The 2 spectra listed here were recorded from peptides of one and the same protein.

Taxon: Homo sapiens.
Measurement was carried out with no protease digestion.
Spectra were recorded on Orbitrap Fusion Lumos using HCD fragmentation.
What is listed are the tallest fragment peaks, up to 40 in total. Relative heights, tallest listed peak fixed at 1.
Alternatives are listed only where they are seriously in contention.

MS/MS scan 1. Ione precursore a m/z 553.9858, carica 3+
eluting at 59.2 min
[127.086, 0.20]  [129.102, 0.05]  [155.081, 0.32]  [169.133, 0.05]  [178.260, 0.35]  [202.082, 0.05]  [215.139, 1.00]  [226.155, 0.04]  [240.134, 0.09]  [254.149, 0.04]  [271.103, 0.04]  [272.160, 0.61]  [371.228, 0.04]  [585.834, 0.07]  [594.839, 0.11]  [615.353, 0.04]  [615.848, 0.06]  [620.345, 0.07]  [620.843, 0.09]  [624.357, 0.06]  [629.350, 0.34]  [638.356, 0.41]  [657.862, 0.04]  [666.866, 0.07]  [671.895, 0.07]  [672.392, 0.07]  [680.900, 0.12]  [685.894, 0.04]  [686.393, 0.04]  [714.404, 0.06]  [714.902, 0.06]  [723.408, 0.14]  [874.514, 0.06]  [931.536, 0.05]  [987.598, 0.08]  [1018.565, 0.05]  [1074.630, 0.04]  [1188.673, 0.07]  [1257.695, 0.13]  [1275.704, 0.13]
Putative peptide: EKILRYALSNSIGPV (confidence 99%)
Identified fragments:
internal GP-CO: 127.086
internal GP: 155.081
internal SN: 202.082
y2: 215.139
b2-H2O: 240.134
y3-H2O: 254.149
y3: 272.160
b3: 371.228
b10-H2O++: 585.834
b10++: 594.839
b11-H2O++: 629.350
b11++: 638.356
b12-H2O++: 685.894
b12-H2O++ isotope: 686.393
b13-H2O++: 714.404
b13-NH3++: 714.902
b13++: 723.408
b7: 874.514
b8: 987.598
b9: 1074.630
b10: 1188.673
b11-H2O: 1257.695
b11: 1275.704

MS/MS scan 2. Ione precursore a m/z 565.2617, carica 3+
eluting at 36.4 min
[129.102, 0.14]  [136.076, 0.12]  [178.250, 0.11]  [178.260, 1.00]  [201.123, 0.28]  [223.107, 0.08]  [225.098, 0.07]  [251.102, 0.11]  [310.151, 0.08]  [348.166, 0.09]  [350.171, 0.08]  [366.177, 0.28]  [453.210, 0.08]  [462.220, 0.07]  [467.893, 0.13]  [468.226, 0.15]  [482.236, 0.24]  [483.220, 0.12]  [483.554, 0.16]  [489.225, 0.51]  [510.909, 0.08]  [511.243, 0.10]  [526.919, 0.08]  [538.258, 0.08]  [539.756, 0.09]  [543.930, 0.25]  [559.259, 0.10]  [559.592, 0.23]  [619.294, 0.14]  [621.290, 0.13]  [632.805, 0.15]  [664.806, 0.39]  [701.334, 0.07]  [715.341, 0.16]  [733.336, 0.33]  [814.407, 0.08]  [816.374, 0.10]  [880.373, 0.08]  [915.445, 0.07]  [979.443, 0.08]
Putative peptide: DLHSYVVM(+15.99)NHGRSY (confidence 99%)
Identified fragments:
imm(Y): 136.076
a2: 201.123
internal HS: 225.098
y2-H2O: 251.102
y5++: 310.151
b3-H2O: 348.166
internal SYV: 350.171
b3: 366.177
b4: 453.210
y4: 482.236
y12+++: 489.225
y13+++: 526.919
y9++: 539.756
parent-CH4SO+++: 543.930
parent-H2O+++: 559.259
parent-NH3+++: 559.592
y5: 619.294
y10++: 621.290
y11-CH4SO++: 632.805
y11++: 664.806
b6: 715.341
y6: 733.336
b7: 814.407
y7-CH4SO: 816.374
y7: 880.373
y8-CH4SO: 915.445
y8: 979.443

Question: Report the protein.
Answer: Nidogen-1 (NID1, P14543).

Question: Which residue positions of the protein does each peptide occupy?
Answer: DLHSYVVMNHGRSY (457-470), EKILRYALSNSIGPV (646-660).

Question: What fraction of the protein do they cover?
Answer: The peptides cover 29 of the 1247 residues, i.e. 2%.